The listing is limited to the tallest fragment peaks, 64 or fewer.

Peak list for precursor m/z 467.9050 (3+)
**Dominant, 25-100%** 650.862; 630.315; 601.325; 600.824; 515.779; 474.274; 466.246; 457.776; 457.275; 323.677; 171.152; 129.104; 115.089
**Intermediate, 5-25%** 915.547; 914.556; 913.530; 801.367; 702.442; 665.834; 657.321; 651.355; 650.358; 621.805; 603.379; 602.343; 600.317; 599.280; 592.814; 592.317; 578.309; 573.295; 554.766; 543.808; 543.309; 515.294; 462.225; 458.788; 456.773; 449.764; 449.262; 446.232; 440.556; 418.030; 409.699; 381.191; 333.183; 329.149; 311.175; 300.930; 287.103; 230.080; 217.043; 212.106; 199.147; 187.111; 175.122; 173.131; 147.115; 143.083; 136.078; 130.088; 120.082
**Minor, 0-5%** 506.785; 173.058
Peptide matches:
* AANDVIGN(deam)NSNRR, probability 85%
* AANDVIGNN(deam)SNRR, probability 10%
The fragments leave the site open.
PTMs: deamidation on N8
Molecular formula: C54H92N22O22
Theoretical neutral mass: 1400.6757 Da
Precursor mass error: +12.5 ppm
From protein: ATP-dependent DNA helicase (pcrA, A0AAW9K382)
Organism: Carnobacterium maltaromaticum
Observed mass: 1400.693 Da
Peak labels (top candidate): 115.089 is a2; 143.083 is b2; 175.122 is y1; 287.103 is int. GN(deam)N; 323.677 is y5 2+; 329.149 is int. NDV; 381.191 is y6 2+; 409.699 is y7 2+; 462.225 is p-NH3 3+; 466.246 is y8 2+; 515.779 is y9 2+; 573.295 is y10 2+; 621.805 is y11-NH3 2+; 630.315 is y11 2+; 657.321 is y12-NH3 2+; 665.834 is y12 2+; 801.367 is y7-NH3

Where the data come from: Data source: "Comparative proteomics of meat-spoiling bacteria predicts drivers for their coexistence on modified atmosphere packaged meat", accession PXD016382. Sample conditions: material: bacterial cells; medium: meat simulation medium; time: exponential growth phase. Protease: trypsin. Fragment spectra were generated by HCD and measured on Q Exactive HF-X.